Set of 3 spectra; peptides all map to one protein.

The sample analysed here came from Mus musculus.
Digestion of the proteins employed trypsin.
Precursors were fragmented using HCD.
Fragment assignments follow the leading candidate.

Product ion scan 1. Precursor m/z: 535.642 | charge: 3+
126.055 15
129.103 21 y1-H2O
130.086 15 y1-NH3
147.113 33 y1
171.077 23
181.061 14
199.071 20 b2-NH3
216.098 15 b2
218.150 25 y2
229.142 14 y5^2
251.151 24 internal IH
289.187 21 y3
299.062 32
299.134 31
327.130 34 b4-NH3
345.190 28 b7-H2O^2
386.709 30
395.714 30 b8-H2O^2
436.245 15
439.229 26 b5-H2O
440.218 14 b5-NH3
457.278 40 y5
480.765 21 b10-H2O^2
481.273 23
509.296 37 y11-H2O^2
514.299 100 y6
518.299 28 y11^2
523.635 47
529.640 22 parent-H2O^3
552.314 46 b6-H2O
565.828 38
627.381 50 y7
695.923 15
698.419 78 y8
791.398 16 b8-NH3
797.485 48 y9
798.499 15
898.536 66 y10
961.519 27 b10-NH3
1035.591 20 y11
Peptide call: QSGAIIHTVALGPAAAK [confident, 99%]

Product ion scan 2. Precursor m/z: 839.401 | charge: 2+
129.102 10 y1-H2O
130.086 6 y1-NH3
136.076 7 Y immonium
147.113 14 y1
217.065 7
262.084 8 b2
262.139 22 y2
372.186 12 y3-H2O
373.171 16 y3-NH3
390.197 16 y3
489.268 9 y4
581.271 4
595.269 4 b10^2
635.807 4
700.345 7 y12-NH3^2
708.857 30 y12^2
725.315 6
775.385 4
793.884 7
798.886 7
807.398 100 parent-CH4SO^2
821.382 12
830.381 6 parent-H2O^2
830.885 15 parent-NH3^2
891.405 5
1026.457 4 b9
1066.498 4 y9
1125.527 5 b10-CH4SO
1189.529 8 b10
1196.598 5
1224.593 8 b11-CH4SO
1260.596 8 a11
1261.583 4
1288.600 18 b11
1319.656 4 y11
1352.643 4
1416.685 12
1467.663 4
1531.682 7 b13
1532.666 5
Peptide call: M(+15.99)NPPRPETSYVQDK [confident, 99%]

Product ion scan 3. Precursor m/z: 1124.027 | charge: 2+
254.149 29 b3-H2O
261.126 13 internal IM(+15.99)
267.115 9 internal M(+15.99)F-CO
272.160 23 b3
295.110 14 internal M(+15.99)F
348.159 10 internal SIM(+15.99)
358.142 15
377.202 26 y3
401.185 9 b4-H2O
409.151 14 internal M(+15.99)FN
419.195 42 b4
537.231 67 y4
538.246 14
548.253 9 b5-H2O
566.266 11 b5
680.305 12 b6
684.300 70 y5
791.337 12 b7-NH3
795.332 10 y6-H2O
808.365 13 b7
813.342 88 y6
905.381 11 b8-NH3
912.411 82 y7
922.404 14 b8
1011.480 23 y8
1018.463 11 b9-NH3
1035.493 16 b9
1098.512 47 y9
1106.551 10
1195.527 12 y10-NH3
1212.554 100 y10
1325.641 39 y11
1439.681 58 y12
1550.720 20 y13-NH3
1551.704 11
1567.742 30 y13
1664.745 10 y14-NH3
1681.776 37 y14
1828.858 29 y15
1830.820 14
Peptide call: ASIM(+15.99)FNQNINSVVEFC(+57.02)TEK [confident, 99%]

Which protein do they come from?
Calcium-activated chloride channel regulator 1 (Clca1, Q9D7Z6).

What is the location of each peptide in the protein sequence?
ASIMFNQNINSVVEFCTEK (236-254), QSGAIIHTVALGPAAAK (428-444), MNPPRPETSYVQDK (710-723).

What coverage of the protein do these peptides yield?
Together they cover 50 out of 913 residues (5%).